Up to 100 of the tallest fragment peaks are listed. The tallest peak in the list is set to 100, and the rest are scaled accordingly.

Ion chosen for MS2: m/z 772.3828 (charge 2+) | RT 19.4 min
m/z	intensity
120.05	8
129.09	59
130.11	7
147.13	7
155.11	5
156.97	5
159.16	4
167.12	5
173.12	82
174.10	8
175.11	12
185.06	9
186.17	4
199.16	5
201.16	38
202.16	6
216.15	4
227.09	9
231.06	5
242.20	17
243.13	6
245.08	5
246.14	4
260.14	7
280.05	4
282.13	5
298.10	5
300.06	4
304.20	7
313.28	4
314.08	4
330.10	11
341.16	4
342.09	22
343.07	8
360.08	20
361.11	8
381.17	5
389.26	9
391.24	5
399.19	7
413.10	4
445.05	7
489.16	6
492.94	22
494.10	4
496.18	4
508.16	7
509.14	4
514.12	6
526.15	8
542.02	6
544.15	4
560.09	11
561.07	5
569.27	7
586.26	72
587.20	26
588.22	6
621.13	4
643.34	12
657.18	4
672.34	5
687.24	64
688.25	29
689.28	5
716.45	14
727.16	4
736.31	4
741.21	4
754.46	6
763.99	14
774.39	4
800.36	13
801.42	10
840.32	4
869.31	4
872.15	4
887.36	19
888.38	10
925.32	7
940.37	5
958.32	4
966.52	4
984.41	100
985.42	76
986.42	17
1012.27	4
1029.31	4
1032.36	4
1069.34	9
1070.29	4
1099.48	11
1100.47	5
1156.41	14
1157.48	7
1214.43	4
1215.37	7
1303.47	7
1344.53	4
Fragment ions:
175.11 → y1
489.16 → y5
586.26 → y6
687.24 → y7
800.36 → y8
887.36 → y9
984.41 → y10
492.94 → y10++
1099.48 → y11
1214.43 → y12
201.16 → b2
330.10 → b3
445.05 → b4
560.09 → b5
657.18 → b6
958.32 → b9
156.97 → y1-H2O
569.27 → y6-NH3
869.31 → y9-H2O
966.52 → y10-H2O
542.02 → b5-H2O
940.37 → b9-H2O
173.12 → a2
561.07 → b5 iso1
587.20 → y6 iso1
688.25 → y7 iso1
888.38 → y9 iso1
985.42 → y10 iso1
1100.47 → y11 iso1
Candidate sequences:
1. SIEDDPSITPGSVAR (99%)
Mass error: -1.0 ppm
Share of listed intensity explained: 55%
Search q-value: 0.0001
Source protein: Protein Gawky (gw, Q8SY33)
Residues: 974-988
Order taken from the database: S1-I2, G11-A14

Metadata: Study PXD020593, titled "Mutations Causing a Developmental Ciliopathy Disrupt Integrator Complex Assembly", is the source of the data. The study covers Drosophila melanogaster and Homo sapiens. Sample details: strain: S2. Proteins were cut into peptides with trypsin. These spectra were measured on Orbitrap Fusion. Fragments were measured at unit resolution, so match them within 0.5 m/z.